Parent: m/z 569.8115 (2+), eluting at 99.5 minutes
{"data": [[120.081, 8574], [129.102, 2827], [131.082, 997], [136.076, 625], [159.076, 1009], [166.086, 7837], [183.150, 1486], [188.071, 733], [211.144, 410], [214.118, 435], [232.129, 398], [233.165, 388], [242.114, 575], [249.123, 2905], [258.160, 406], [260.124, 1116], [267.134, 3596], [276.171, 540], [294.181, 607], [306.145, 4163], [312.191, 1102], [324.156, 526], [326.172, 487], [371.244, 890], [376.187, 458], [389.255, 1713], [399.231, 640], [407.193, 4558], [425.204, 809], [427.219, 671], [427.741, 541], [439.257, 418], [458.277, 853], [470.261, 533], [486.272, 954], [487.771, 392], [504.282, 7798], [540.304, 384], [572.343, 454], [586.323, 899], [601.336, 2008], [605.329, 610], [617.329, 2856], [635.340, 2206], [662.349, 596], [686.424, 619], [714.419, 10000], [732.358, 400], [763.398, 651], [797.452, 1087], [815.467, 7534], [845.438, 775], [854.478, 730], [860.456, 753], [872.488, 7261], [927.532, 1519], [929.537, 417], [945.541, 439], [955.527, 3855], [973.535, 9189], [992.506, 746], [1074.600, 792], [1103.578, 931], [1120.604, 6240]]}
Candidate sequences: {"KFLDPITGTF": "99%"}
Modified residues: none | Matched intensity: 84% | Bond coverage: 8 of 9 | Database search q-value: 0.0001 | From protein: Ubiquitin carboxyl-terminal hydrolase 8 (USP8, P40818) | Measured neutral mass: 1137.608 Da | Order not shown by the fragments: K1-F2
Assignments:
166.086  y1
267.134  y2
324.156  y3
425.204  y4
635.340  y6
276.171  b2
389.255  b3
504.282  b4
601.336  b5
714.419  b6
815.467  b7
872.488  b8
973.535  b9
249.123  y2-H2O
306.145  y3-H2O
407.193  y4-H2O
617.329  y6-H2O
732.358  y7-H2O
845.438  y8-H2O
992.506  y9-H2O
258.160  b2-H2O
371.244  b3-H2O
486.272  b4-H2O
797.452  b7-H2O
399.231  b7-H2O++
854.478  b8-H2O
427.741  b8-H2O++
955.527  b9-H2O
686.424  a6
945.541  a9
131.082  internal TG-CO
159.076  internal TG
183.150  internal PI-CO
211.144  internal PI
242.114  internal TGT-H2O
260.124  internal TGT
294.181  internal PIT-H2O
312.191  internal PIT
326.172  internal LDP
376.187  internal FLD
427.219  internal DPIT
439.257  internal LDPI
470.261  internal PITGT
120.081  F immonium

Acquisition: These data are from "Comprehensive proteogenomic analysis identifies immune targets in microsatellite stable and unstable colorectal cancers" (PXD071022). The sample material stems from Homo sapiens. The sample: material: primary tumor tissue (sigmoid colon); clinical group: colon adenocarcinoma; extract: HLA class I peptides (W6/32 immunoprecipitation). The peptides were measured without protease digestion. Measured on Orbitrap Ascend.